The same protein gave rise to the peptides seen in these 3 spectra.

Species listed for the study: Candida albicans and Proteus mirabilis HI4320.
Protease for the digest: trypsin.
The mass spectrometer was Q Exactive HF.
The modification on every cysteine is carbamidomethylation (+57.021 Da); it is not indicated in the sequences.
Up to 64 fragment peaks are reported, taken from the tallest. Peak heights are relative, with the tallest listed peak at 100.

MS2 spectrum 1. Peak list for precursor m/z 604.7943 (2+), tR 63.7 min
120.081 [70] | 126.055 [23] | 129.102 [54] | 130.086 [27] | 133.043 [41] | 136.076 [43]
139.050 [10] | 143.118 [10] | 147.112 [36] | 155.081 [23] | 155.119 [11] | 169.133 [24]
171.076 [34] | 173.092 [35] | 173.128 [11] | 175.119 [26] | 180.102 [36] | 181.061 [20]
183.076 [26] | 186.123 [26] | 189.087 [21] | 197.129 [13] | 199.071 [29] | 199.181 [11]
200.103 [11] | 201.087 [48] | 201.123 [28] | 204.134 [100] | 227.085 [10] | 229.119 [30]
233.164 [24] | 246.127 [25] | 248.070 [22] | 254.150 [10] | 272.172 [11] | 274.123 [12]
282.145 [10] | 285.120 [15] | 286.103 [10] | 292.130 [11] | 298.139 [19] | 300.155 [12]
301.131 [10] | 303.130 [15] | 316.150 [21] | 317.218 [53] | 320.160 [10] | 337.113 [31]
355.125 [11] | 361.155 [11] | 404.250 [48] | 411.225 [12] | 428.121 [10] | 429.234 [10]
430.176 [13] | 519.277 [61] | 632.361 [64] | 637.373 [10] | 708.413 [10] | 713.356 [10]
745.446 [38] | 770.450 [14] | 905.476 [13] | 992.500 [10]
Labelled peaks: y1-18 at 129.10, y1-17 at 130.09, C(cam) immonium at 133.04, y1 at 147.11, y2-18 at 186.12, a2 at 189.09, b2-18 at 199.07, y2 at 204.13, b3-18 at 286.10, int(LDS-18) at 298.14, int(LDS) at 316.15, y3 at 317.22, int(SCL) at 361.16, y4 at 404.25, int(LLDS) at 429.23, y5 at 519.28, y6 at 632.36, y7 at 745.45, y8 at 905.48, y9 at 992.50
Candidate: ESSCLLDSLGK (prob. 99%)

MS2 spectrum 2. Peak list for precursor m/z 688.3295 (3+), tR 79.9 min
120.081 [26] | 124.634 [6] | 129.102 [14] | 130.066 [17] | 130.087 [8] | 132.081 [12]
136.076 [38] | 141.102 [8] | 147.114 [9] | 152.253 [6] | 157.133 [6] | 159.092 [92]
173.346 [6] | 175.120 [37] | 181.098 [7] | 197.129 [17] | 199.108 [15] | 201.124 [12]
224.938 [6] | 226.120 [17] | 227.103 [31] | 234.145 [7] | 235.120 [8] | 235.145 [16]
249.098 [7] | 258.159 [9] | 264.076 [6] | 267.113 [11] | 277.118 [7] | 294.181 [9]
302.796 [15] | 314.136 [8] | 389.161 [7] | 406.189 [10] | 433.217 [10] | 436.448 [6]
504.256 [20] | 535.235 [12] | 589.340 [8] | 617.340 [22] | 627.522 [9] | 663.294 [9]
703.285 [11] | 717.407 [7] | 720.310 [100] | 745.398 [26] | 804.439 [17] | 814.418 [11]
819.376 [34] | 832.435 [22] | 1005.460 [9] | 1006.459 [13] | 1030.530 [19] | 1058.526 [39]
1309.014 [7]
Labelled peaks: F immonium at 120.08, W immonium at 159.09, y1 at 175.12, int(PE-28) at 199.11, int(PE) at 227.10, int(FE) at 277.12, int(SPE) at 314.14, y3-17 at 389.16, y3 at 406.19, b3 at 433.22, b4 at 504.26, y4 at 535.24, b5 at 617.34, y5 at 663.29, y6-17 at 703.29, a6 at 717.41, y6 at 720.31, b6 at 745.40, a7 at 804.44, b7-18 at 814.42, y7 at 819.38, b7 at 832.44, y8 at 1005.46, a9 at 1030.53, b9 at 1058.53
Candidate: RFEALQSPEWVGQECAR (prob. 99%)

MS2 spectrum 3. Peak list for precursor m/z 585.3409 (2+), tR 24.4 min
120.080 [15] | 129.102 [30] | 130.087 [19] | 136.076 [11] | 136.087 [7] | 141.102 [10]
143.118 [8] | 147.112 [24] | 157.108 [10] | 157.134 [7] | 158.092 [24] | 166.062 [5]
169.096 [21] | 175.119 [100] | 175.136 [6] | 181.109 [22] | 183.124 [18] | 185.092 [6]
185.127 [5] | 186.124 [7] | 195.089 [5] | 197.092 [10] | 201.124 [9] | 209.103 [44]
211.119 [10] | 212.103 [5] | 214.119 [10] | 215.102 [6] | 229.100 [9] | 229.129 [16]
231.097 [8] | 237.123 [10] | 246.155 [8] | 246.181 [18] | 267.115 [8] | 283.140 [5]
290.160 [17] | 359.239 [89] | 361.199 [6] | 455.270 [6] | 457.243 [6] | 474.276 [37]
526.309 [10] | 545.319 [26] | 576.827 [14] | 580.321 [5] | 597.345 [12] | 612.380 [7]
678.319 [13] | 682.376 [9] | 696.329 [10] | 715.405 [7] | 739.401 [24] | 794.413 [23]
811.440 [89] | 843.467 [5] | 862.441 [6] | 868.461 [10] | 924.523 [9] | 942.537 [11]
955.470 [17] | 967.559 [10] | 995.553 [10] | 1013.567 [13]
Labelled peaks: y1-18 at 157.11, int(IA-28) at 157.13, y1-17 at 158.09, y1 at 175.12, int(IA) at 185.13, b2-17 at 211.12, int(VD) at 215.10, y2-17 at 229.13, y2 at 246.16, y3 at 359.24, b4 at 455.27, y4-17 at 457.24, b5 at 526.31, precursor-17^2 at 576.83, b6-17 at 580.32, b6 at 597.35, y7 at 715.41, b8-17 at 794.41, b8 at 811.44, y8 at 843.47, b9 at 924.52, y9 at 942.54, a10 at 967.56, b10 at 995.55, y10 at 1013.57
Candidate: RAVQAAVDIAR (prob. 99%)
Likely also present: VNSEGHALWR (2+), giving b2 at 214.12, y2 at 361.20, y4 at 545.32, y5 at 682.38, y6 at 739.40, y8 at 955.47

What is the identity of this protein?
Metalloprotease PmbA (tldE, B4EX41, Proteus mirabilis).

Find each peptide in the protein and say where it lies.
RAVQAAVDIAR (92-102), RFEALQSPEWVGQECAR (213-229), ESSCLLDSLGK (273-283).

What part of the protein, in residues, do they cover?
Out of 451 residues, 39; that is 9%.